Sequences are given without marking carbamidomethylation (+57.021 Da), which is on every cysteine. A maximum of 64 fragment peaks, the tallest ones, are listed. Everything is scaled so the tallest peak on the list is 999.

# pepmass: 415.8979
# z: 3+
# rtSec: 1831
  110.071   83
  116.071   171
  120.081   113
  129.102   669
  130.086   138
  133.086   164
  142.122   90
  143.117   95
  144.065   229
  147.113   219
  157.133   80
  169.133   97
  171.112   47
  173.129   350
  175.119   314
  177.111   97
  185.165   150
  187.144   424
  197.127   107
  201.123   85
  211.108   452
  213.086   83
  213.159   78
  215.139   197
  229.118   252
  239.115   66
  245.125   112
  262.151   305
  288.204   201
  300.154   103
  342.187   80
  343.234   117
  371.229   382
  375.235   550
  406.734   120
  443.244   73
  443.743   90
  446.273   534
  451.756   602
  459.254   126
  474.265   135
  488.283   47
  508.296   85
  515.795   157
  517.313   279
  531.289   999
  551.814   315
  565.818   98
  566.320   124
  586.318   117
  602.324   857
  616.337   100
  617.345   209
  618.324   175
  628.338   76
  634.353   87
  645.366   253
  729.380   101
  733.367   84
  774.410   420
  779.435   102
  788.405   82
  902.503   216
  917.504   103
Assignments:
175.119 → y1
262.151 → y2
375.235 → y3
446.273 → y4
517.313 → y5
645.366 → y6
774.410 → y7
902.503 → y8
451.756 → y8++
508.296 → y9++
551.814 → y10++
144.065 → b1
729.380 → b6
245.125 → y2-NH3
628.338 → y6-NH3
443.244 → y8-NH3++
213.086 → b2-H2O
116.071 → a1
371.229 → int. IKE
Assignment: (ac)-TSIKEQAAISR [confident, 99%]
Formula: C52H92N16O19
Calculated mass: 1244.6725 Da
Precursor error: -0.5 ppm
Matched intensity: 38%
Protein match: Armadillo-like helical domain containing protein 1 (ARMH1, Q6PIY5)
Position in protein: 2-12

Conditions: Species of origin: Homo sapiens. The peptides come from proteins digested with trypsin. Method used for fragmentation: HCD.